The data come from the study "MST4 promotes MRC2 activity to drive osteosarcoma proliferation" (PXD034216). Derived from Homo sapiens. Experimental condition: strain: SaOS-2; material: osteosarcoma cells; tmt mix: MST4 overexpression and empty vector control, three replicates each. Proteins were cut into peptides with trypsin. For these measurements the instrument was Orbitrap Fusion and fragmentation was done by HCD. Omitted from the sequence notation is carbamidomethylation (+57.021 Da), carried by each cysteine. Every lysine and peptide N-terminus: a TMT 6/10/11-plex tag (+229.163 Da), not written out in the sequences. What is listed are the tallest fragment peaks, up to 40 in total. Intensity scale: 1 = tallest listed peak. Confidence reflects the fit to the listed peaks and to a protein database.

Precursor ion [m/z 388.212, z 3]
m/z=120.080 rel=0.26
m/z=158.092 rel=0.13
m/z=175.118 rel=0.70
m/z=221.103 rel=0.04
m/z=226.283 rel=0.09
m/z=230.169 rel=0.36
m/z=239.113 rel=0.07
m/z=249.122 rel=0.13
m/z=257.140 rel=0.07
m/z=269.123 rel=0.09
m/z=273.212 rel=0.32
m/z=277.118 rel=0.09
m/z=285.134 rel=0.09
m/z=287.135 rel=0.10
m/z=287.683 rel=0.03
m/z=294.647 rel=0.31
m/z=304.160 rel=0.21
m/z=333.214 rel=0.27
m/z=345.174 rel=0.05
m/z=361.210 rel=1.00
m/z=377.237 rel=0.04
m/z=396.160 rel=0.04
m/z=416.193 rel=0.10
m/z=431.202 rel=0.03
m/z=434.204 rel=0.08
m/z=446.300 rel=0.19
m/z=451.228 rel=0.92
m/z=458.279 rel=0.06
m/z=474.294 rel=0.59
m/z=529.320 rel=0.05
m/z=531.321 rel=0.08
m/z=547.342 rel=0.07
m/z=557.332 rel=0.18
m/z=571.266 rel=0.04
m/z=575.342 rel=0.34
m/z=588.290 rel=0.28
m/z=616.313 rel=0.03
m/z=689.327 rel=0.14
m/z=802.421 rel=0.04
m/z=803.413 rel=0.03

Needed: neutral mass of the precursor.
1161.614 Da; that is (m/z − 1.00728) times 3.

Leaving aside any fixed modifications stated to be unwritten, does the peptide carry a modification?
Negative.

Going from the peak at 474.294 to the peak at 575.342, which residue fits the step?
The separation is 101.048, consistent with threonine (T) at residue mass 101.048.

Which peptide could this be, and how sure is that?
MITHFER
How sure: 0.99
Alternatives: none close

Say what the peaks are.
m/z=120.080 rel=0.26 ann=imm. F
m/z=158.092 rel=0.13 ann=y1-NH3
m/z=175.118 rel=0.70 ann=y1
m/z=221.103 rel=0.04 ann=internal TH-H2O
m/z=226.283 rel=0.09 ann=?
m/z=230.169 rel=0.36 ann=whole tag
m/z=239.113 rel=0.07 ann=internal TH
m/z=249.122 rel=0.13 ann=internal FE-CO
m/z=257.140 rel=0.07 ann=internal HF-CO
m/z=269.123 rel=0.09 ann=?
m/z=273.212 rel=0.32 ann=?
m/z=277.118 rel=0.09 ann=internal FE
m/z=285.134 rel=0.09 ann=internal HF
m/z=287.135 rel=0.10 ann=y2-NH3
m/z=287.683 rel=0.03 ann=?
m/z=294.647 rel=0.31 ann=y4^2
m/z=304.160 rel=0.21 ann=y2
m/z=333.214 rel=0.27 ann=a1
m/z=345.174 rel=0.05 ann=y5^2
m/z=361.210 rel=1.00 ann=b1
m/z=377.237 rel=0.04 ann=?
m/z=396.160 rel=0.04 ann=?
m/z=416.193 rel=0.10 ann=?
m/z=431.202 rel=0.03 ann=?
m/z=434.204 rel=0.08 ann=y3-NH3
m/z=446.300 rel=0.19 ann=a2
m/z=451.228 rel=0.92 ann=y3
m/z=458.279 rel=0.06 ann=?
m/z=474.294 rel=0.59 ann=b2
m/z=529.320 rel=0.05 ann=?
m/z=531.321 rel=0.08 ann=?
m/z=547.342 rel=0.07 ann=a3
m/z=557.332 rel=0.18 ann=b3-H2O
m/z=571.266 rel=0.04 ann=y4-NH3
m/z=575.342 rel=0.34 ann=b3
m/z=588.290 rel=0.28 ann=y4
m/z=616.313 rel=0.03 ann=?
m/z=689.327 rel=0.14 ann=?
m/z=802.421 rel=0.04 ann=y6
m/z=803.413 rel=0.03 ann=?